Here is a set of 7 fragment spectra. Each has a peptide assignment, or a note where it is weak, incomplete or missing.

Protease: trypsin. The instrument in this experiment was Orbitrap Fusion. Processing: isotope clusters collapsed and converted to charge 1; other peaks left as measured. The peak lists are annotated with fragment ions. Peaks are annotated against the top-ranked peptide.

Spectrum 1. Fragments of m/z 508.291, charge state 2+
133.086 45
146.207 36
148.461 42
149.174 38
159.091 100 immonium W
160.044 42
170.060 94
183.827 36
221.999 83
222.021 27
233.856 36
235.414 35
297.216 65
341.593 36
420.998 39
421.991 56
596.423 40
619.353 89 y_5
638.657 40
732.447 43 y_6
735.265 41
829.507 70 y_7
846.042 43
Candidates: {"WPLSLFPR": "fairly high, 90%"}
Bonds covered: 3 of 7
Measured neutral mass: 1014.567 Da

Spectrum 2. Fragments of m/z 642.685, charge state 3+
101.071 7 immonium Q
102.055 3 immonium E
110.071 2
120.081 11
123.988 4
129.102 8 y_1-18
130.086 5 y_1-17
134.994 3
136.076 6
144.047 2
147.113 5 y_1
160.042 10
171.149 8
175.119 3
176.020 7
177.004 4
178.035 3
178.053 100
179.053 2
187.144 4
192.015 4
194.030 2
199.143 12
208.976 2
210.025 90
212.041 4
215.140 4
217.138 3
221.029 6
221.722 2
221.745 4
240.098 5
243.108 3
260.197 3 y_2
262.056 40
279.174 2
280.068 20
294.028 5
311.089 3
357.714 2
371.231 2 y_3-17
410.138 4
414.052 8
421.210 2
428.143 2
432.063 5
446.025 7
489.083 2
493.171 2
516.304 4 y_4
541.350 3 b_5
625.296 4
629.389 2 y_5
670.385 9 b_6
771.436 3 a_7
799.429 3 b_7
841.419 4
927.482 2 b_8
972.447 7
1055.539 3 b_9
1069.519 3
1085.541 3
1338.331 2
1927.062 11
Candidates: {"LRGTLEEQQNQIQQLK": "fairly high, 90%"}
Bonds covered: 9 of 15
Measured neutral mass: 1925.033 Da

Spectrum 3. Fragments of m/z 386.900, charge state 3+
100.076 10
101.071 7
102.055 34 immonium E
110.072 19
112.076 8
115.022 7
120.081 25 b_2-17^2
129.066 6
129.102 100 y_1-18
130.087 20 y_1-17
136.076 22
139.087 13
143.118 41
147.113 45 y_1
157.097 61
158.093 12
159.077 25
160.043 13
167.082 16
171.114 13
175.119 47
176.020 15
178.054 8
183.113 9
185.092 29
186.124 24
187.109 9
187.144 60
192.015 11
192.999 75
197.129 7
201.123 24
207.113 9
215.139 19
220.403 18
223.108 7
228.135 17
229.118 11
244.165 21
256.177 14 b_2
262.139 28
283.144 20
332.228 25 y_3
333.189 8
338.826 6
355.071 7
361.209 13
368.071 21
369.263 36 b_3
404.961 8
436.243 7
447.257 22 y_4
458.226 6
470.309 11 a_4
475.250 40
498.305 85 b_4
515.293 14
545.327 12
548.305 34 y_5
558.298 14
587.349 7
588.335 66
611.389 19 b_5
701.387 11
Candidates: {"RVLELTDGKK": "high, 99%"}
Bonds covered: 7 of 9
Measured neutral mass: 1157.678 Da

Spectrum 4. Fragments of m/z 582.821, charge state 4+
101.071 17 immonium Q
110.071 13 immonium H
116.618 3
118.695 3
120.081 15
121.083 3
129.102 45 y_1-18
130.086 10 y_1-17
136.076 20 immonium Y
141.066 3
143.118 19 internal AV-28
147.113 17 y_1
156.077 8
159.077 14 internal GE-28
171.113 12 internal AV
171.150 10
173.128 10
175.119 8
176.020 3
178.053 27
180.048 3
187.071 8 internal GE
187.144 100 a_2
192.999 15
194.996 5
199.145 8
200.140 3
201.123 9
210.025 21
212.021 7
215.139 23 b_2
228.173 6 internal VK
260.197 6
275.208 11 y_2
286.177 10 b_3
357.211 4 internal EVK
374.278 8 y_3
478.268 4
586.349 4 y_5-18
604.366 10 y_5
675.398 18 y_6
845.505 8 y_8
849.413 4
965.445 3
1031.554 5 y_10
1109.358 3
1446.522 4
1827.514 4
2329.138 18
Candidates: {"TIAVLHDKQQYGEGIATEVKK": "fairly high, 90%"}
Bonds covered: 9 of 20
Measured neutral mass: 2327.255 Da

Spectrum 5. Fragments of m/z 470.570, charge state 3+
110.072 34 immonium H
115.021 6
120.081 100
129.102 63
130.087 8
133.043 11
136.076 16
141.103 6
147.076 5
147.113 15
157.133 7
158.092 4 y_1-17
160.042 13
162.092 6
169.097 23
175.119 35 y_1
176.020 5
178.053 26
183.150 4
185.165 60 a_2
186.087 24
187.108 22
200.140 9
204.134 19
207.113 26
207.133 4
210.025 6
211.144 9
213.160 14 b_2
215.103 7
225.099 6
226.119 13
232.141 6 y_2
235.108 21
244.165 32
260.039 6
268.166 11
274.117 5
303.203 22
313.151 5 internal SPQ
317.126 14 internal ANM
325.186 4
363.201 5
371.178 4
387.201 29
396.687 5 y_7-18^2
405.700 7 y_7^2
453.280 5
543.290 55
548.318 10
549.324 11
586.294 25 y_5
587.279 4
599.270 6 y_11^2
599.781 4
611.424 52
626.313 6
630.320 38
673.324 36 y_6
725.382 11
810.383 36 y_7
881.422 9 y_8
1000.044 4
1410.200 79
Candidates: {"VLANMAHSPQEGR": "high, 99%"}
Bonds covered: 7 of 12
Measured neutral mass: 1408.688 Da

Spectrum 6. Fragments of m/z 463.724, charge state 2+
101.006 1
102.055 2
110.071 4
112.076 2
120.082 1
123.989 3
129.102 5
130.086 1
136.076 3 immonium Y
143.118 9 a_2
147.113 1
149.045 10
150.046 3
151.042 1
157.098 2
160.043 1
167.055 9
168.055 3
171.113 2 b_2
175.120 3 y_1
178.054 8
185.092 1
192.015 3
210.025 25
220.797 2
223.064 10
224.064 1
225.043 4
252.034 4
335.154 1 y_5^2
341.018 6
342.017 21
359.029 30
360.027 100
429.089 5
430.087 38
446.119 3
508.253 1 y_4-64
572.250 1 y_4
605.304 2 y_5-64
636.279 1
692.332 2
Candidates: {"GISPSYM(ox)R": "medium, 75%"}
Measured neutral mass: 925.433 Da

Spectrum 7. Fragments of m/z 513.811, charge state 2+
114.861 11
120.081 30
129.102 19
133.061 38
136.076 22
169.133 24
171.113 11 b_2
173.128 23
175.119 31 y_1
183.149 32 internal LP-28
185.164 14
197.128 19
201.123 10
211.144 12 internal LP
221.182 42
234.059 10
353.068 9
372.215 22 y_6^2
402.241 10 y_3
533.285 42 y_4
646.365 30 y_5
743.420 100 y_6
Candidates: {"LGLPLMVQR": "fairly high, 95%"}
Bonds covered: 6 of 8
Measured neutral mass: 1025.607 Da